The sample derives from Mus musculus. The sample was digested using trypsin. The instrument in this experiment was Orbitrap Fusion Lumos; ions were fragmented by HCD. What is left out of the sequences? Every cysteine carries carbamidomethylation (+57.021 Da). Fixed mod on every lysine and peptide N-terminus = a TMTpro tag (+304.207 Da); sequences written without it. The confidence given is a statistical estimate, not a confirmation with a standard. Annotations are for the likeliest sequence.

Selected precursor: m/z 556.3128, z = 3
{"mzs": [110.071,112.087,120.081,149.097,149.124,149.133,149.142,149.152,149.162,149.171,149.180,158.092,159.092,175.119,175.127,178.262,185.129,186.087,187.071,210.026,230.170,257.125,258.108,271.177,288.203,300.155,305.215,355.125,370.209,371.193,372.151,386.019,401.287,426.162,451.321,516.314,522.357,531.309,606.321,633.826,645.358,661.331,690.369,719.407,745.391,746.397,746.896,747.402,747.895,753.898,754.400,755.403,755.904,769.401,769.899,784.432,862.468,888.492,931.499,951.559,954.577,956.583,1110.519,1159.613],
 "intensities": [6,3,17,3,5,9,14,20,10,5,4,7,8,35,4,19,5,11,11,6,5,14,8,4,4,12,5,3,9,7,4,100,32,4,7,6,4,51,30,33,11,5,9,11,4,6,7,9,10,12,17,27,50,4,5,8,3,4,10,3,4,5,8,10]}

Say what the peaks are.
175.119 = y1+ +R, 288.203 = y2+ +L, 401.287 = y3+ +L, 516.314 = y4+ +D, 645.358 = y5+ +E, 531.309 = y8++ +LFR, 606.321 = b2+ +WD, 719.407 = b3+ +L, 633.826 = b7++, 690.369 = b8++ +L, 158.092 = y1-NH3+, 271.177 = y2-NH3+, 784.432 = y6-NH3+, 931.499 = y7-NH3+, 1159.613 = y9-NH3+, 112.087 = immonium R-NH3, 120.081 = immonium F, 159.092 = immonium W, 305.215 = intact tag

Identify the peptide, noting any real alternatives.
WDLFREDLLR (99%)